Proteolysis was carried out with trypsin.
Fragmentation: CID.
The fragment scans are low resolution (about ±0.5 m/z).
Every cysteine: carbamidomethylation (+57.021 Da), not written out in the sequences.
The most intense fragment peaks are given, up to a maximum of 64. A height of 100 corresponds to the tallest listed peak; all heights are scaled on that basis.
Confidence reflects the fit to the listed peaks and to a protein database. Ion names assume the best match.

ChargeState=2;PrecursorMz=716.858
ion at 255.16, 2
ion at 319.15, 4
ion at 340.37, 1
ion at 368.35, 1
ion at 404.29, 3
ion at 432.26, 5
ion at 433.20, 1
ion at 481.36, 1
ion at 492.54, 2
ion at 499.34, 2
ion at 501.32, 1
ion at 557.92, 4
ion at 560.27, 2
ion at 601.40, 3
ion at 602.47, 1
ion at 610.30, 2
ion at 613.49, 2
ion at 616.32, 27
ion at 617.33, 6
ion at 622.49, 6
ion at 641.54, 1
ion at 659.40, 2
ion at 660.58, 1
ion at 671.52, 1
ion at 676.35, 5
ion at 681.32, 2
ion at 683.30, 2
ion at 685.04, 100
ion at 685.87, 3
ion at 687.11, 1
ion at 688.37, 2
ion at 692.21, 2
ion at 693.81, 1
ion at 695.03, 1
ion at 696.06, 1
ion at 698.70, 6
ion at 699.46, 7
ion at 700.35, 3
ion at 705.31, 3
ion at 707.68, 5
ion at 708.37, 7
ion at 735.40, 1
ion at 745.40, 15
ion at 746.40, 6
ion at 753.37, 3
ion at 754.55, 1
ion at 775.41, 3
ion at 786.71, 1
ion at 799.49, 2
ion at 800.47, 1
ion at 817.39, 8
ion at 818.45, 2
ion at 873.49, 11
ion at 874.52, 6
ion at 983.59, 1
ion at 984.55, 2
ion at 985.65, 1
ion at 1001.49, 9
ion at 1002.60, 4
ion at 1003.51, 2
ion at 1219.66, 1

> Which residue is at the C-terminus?
It is arginine (R).

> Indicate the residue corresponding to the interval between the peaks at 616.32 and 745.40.
For a gap of 129.08, the match is glutamate (E), with residue mass 129.04.

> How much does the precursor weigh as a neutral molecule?
1431.701 Da, the result of (m/z minus 1.00728) times 2.

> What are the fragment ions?
616.32 = y6; 745.40 = y7; 873.49 = y8; 557.92 = y10²⁺; 622.49 = y11²⁺; 319.15 = b2; 560.27 = b4; 817.39 = b6; 613.49 = y11-H2O²⁺; 404.29 = a3; 1001.49 = b8 or y9; 617.33 = y6 13C; 746.40 = y7 13C; 818.45 = b6 13C; 874.52 = y8 13C

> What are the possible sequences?
(ac)-M(ox)EIQKEPSGVTR [99%]

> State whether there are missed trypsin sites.
The enzyme failed to cut after K5, giving a count of 1.

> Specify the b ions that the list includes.
b2, b4 and b6.